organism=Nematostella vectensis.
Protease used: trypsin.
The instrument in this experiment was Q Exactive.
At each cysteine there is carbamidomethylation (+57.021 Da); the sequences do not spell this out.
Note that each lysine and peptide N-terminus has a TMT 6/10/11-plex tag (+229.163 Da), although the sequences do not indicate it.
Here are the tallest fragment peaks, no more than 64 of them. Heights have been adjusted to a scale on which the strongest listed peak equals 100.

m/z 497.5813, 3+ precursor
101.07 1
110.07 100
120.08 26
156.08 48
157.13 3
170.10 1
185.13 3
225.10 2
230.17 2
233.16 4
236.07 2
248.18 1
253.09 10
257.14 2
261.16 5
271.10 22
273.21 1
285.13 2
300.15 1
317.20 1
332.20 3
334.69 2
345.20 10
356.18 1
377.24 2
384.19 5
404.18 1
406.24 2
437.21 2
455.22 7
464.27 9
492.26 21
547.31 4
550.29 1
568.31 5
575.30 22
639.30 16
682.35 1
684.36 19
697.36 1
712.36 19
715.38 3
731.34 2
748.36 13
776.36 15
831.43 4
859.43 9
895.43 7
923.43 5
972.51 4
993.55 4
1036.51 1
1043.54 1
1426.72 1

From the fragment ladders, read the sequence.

For precursor m/z 497.5813 and charge 3+: neutral mass 1489.722 Da.

We read the y series from the C-terminus, starting from water plus a proton (19.018):
y1 156.08: +137.06 = H
y2 271.10: +115.02 = D
y3 384.19: +113.09 = L/I
y4 455.22: +71.03 = A
y5 568.31: +113.09 = L/I
y6 715.38: +147.07 = F
From the last y ion to the whole peptide (MH+): 775.35 = a stretch that the mass alone does not identify

b series (read from the N-terminus; start 1.007, a proton):
b1 345.20: +344.19 = D with the terminal +229.16
b2 492.26: +147.06 = F
b3 639.30: +147.04 = M(+15.99)
b4 776.36: +137.06 = H
b5 923.43: +147.07 = F
b6 1036.51: +113.08 = L/I

The assignment is DFM(+15.99)HFLAIDH, and calculation gives its mass as 1489.723 Da. Caveat: nothing in these steps tells L from I.

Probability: 0.99
Annotated peaks: 110.07 immonium H, 120.08 immonium F, 156.08 y_1, 157.13 int LA-28, 185.13 int LA, 230.17 tag ion, 233.16 int FL-28, 253.09 y_2-18, 257.14 int HF-28, 261.16 int FL, 271.10 y_2, 285.13 int HF, 300.15 int AID, 317.20 a_1, 332.20 int FLA, 345.20 b_1, 384.19 y_3, 437.21 y_4-18, 455.22 y_4, 464.27 a_2, 492.26 b_2, 550.29 y_5-18, 568.31 y_5, 575.30 b_3-64, 639.30 b_3, 697.36 y_6-18, 712.36 b_4-64, 715.38 y_6, 748.36 a_4, 776.36 b_4, 859.43 b_5-64, 895.43 a_5, 923.43 b_5, 972.51 b_6-64, 1036.51 b_6